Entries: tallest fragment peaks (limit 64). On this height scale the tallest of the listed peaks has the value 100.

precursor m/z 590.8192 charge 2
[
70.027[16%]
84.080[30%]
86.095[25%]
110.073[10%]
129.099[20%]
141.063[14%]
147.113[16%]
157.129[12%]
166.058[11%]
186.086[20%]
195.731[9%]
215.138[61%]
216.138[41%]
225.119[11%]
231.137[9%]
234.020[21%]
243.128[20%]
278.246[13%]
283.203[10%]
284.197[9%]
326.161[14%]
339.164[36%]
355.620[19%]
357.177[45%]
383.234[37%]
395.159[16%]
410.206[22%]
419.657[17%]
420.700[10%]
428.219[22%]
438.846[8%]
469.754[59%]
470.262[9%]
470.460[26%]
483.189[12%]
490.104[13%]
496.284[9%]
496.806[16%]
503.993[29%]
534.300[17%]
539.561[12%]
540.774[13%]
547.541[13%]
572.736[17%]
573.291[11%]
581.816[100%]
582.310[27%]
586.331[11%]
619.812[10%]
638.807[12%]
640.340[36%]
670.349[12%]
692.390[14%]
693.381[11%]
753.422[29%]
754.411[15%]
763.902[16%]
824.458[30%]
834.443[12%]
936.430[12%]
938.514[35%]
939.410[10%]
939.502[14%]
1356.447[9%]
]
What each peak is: 147.113 y1; 383.234 y3; 640.340 y5; 753.422 y6; 824.458 y7; 938.514 y8; 469.754 y8++; 357.177 b3; 428.219 b4; 670.349 b6; 225.119 b2-H2O; 339.164 b3-H2O; 410.206 b4-H2O; 215.138 a2; 581.816 parent-H2O++; 582.310 parent-NH3++; 186.086 internal NA; 84.080 imm(K-NH3); 86.095 imm(L/I); 110.073 imm(H)
Proposed sequence: EINALEQHVK [0.99]
Mods: none
Molecular formula: C51H85N15O17
Calculated monoisotopic mass: 1179.6248 Da
Error: -0.8 ppm
Matched intensity: 51%
Bond coverage: 7 of 9
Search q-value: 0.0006
Source protein: UDP-arabinopyranose mutase (L484_007366, W9QXM6)
Order not fixed by the main ion series: E1-I2, H8-V9

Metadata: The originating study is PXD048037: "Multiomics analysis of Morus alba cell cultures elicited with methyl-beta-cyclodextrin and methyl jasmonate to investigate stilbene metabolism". The sample was prepared from Morus alba. The proteins had been digested by trypsin. Measured on 6550 iFunnel Q-TOF LC/MS (CID).